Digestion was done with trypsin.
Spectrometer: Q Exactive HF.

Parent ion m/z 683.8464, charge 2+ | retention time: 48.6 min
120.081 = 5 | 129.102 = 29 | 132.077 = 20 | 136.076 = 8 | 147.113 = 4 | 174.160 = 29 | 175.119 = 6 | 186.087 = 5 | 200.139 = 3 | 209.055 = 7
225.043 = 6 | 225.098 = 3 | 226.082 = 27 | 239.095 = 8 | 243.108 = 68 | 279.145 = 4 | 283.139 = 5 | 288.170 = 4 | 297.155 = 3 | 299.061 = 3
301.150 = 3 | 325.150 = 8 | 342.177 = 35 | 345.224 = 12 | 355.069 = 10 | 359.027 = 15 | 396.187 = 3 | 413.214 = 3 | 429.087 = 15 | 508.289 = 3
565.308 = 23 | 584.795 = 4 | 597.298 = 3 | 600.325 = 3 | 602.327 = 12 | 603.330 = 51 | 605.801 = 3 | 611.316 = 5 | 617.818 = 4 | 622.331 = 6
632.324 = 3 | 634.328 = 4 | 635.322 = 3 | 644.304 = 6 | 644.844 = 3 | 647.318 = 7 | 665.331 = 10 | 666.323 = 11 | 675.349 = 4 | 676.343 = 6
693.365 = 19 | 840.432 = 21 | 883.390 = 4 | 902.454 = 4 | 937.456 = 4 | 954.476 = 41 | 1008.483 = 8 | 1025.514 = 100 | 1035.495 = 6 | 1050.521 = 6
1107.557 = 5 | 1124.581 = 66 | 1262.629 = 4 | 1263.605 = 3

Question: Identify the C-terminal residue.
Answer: Residue: arginine (R).

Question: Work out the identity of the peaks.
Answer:
y1 +R 175.119
y3 +GL 345.224
y4 +Y 508.289
y5 +G 565.308
y6 +Q 693.365
y7 +F 840.432
y8 +N 954.476
y9 +A 1025.514
y10 +V 1124.581
b2 +NQ 243.108
b3 +V 342.177
b4 +A 413.214
y6-NH3 676.343
y8-NH3 937.456
y9-NH3 1008.483
y10-NH3 1107.557
b2-H2O 225.098
b2-NH3 226.082
b3-NH3 325.150
b4-NH3 396.187
int AN 186.087
imm F 120.081
imm Y 136.076

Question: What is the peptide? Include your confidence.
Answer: NQVANFQGYGLR - high

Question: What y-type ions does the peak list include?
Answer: y1, y3, y4, y5, y6, y7, y8, y9 and y10.

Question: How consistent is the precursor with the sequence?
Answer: Calc. m/z 683.8468, error -0.5 ppm.